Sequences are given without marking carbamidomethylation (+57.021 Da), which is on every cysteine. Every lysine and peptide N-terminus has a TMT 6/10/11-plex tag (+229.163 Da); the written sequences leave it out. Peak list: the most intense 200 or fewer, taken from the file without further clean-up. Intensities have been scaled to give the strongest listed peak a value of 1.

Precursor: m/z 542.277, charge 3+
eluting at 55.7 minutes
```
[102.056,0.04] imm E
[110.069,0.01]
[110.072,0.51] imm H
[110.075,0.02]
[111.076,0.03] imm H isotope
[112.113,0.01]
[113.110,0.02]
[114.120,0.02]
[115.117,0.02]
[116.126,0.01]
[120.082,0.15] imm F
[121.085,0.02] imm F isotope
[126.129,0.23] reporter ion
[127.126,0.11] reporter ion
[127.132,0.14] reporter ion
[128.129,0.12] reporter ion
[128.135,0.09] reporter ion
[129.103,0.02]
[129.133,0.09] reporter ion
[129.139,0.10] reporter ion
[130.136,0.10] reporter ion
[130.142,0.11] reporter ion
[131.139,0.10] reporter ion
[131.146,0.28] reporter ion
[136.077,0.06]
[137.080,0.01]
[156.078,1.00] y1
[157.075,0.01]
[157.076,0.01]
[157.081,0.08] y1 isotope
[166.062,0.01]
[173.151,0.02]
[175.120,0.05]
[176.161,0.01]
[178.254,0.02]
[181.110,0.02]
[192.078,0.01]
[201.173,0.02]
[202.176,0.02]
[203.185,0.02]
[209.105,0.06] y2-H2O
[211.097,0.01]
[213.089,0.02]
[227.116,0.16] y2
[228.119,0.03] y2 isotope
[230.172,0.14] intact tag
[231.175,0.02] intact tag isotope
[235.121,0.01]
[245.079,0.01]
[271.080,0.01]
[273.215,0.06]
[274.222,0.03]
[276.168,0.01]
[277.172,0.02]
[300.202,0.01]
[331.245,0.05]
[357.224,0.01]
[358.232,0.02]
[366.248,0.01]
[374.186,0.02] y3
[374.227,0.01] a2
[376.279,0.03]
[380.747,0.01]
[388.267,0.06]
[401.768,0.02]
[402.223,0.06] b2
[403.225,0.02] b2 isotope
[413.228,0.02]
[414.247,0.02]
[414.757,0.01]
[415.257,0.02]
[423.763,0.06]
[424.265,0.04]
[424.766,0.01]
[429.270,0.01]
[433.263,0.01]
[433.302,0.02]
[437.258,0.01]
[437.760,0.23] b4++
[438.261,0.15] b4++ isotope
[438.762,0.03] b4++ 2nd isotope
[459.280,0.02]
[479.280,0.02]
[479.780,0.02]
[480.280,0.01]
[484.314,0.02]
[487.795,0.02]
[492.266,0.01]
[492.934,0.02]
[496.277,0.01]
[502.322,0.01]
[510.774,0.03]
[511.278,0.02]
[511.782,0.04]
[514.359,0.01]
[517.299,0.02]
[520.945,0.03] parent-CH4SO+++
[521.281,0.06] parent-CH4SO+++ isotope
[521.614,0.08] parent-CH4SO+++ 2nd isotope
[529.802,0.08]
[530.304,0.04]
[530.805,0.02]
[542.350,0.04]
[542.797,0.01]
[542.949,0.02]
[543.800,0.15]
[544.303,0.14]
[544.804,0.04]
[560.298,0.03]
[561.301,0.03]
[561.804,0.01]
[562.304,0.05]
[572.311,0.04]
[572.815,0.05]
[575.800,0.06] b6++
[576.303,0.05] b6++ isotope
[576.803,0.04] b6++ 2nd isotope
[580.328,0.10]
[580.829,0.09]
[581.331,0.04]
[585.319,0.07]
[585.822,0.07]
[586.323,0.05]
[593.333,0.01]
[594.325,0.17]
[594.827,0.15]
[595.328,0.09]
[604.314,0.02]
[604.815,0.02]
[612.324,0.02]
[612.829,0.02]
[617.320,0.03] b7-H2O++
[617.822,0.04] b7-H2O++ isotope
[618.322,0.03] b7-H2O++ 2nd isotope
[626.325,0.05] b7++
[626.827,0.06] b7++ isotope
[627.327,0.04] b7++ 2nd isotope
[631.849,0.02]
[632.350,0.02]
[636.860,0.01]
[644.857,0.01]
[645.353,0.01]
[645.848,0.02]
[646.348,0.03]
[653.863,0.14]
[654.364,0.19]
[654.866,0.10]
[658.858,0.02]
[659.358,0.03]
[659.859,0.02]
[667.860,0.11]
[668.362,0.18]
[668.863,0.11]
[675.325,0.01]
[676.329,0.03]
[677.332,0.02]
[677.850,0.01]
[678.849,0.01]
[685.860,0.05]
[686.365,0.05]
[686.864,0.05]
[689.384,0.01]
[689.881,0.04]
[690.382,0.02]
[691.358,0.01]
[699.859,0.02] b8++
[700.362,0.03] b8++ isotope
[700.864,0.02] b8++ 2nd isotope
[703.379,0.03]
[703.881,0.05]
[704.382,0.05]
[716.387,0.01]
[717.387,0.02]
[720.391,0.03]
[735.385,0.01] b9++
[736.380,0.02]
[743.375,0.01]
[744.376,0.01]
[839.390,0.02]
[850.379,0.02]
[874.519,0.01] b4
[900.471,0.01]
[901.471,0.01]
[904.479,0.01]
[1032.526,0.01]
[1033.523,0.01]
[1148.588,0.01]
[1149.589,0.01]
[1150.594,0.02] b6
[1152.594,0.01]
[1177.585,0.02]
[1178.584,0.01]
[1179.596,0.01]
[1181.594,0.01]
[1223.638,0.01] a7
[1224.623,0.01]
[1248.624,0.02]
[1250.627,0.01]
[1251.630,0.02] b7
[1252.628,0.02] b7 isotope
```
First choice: GDKDM(+15.99)ETFAH (confidence 0.98)
Modifications: oxidation on M5
Intensity explained: 51%
Cleavages seen: 6 of 9
From protein: Tryptophan synthase beta chain (trpB, B8FVH6)
Location: 386-395
Organism: Desulfitobacterium hafniense
Precursor neutral mass: 1623.809 Da
Termini: one end was not made by the enzyme
Residues the ladder does not order: G1-D2, K3-D4, M5-E6

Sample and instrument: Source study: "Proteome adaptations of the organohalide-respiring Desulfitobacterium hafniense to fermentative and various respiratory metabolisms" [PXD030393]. The origin of the sample is Desulfitobacterium hafniense DCB-2. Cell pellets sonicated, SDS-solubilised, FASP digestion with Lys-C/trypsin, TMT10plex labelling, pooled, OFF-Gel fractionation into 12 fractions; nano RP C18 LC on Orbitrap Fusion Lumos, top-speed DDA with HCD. Conditions of this sample: strain: DCB-2; material: cells; extract: OFF-Gel peptide fraction; fraction: 01. Protease for the digest: trypsin. Instrument = Orbitrap Fusion Lumos; fragmentation = HCD.